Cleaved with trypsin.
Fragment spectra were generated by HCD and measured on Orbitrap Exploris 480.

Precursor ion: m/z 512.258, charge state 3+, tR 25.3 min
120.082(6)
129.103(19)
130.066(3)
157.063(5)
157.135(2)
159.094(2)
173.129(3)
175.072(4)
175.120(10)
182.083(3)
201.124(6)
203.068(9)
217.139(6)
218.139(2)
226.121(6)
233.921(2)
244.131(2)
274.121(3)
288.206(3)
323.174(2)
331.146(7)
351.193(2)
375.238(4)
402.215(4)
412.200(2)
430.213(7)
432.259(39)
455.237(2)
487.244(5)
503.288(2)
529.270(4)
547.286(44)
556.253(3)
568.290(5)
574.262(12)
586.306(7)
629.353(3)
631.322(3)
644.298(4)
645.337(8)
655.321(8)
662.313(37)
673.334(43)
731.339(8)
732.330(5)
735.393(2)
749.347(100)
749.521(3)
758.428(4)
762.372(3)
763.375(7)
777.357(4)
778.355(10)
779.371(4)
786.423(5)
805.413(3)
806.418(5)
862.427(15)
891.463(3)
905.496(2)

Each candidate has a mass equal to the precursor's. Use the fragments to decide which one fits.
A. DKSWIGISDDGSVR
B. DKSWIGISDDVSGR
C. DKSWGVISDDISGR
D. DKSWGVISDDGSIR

Best fit: D
b and y ions with a match: 2 for A, 2 for B, 10 for C and 12 for D.

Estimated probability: 0.95
Assigned peaks:
mz,ion
159.09,imm. W
173.13,int(IS-CO)
175.07,int(SD-CO)
175.12,y1
201.12,int(IS)
203.07,int(SD)
226.12,b2-H2O
244.13,b2
274.12,int(SW)
288.21,y2
375.24,y3
402.22,int(KSW)
430.21,int(SWGV)
432.26,y4
547.29,y5
556.25,b5-H2O
574.26,b5
644.30,y6-H2O
645.34,a6
655.32,b6-H2O
662.31,y6
673.33,b6
731.34,y7-H2O
749.35,y7
758.43,a7
786.42,b7
862.43,y8